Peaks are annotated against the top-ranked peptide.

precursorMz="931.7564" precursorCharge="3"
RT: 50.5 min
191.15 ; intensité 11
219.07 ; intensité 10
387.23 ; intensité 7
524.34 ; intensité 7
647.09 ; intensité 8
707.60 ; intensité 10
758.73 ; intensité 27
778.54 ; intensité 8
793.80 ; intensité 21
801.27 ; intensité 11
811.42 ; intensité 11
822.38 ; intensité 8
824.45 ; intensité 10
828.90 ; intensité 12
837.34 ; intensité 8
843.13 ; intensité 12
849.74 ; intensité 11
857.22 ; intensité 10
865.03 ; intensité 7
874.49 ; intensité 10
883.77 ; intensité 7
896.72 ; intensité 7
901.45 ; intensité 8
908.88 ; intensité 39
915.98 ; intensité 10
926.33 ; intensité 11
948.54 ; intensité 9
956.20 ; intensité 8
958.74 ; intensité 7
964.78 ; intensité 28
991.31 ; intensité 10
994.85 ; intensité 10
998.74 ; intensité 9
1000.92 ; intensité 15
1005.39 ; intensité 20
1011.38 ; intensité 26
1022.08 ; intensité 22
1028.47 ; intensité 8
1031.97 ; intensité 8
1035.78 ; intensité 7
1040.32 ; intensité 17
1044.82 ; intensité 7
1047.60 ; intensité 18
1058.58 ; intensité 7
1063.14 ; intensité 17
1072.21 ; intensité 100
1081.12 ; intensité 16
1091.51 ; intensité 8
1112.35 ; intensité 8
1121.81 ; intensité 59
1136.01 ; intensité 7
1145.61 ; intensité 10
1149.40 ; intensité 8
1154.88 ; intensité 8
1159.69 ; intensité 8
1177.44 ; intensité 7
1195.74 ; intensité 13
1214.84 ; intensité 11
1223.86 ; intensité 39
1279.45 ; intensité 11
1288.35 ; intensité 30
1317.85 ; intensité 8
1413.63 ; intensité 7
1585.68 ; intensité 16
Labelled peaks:
824.45 y6+
1040.32 y8+
1413.63 y11+
707.60 y11++
1585.68 y13+
793.80 y13++
843.13 y14++
964.78 y16++
1072.21 y18++
1121.81 y19++
1223.86 y21++
1288.35 y22++
219.07 b2+
1063.14 y18-H2O++
387.23 b4-H2O+
1091.51 b10-H2O+
1044.82 b19-H2O++
191.15 a2+
524.34 a5+
837.34 a8+
Proposed peptide: SMEGFVTLDEVGDEEDSEHQKQRK
Certainty: 90%
Chemical formula: C115H181N33O46S | Calculated monoisotopic mass: 2792.2559 Da | Precursor error: -3.1 ppm | Backbone bonds with an ion: 10 of 23 | Organism: Pogona vitticeps | Residues whose order the peaks leave open: S1-M2, G4-F5, T7-L8, D9-E10, G12-D13, E14-D16, S17-E18, H19-K24

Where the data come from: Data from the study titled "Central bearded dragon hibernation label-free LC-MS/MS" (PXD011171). The sample was sourced from Pogona vitticeps. Protease for the digest: trypsin. Instrument for these spectra: Orbitrap Fusion Lumos. MS2 resolution: low (0.5 m/z tolerance).